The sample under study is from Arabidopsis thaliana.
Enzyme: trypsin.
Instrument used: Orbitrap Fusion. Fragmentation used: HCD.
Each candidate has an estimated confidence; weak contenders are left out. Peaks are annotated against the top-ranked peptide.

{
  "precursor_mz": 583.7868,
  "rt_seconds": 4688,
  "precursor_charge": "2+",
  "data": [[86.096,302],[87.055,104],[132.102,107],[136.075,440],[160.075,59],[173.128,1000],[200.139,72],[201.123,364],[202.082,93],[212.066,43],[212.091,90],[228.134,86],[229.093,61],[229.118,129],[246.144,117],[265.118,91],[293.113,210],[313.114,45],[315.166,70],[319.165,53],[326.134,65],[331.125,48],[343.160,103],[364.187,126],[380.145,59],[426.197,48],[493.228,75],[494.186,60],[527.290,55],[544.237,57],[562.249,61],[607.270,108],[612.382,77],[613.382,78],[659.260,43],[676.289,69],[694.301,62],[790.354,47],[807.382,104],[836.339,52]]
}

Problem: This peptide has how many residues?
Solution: It has 10 residues.

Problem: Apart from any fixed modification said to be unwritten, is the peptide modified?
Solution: No, none to report.

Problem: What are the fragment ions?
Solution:
y1 +L	132.102
y2 +N	246.144
b2 +SL	201.123
b3 +Y	364.187
b4 +E	493.228
b6 +SN	694.301
b7 +L	807.382
y2-H2O	228.134
y2-NH3	229.118
y3-NH3	343.160
b5-H2O	562.249
b6-H2O	676.289
b7-NH3	790.354
a2	173.128
SN internal	202.082
NN internal	229.093
YE-CO internal	265.118
YE internal	293.113
ESN-H2O internal	313.114
SNL internal	315.166
ESN internal	331.125
YES internal	380.145
YESN internal	494.186
Imm-L/I	86.096
Imm-N	87.055
Imm-Y	136.075

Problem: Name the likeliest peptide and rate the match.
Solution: SLYESNLNNL
Confidence: 99%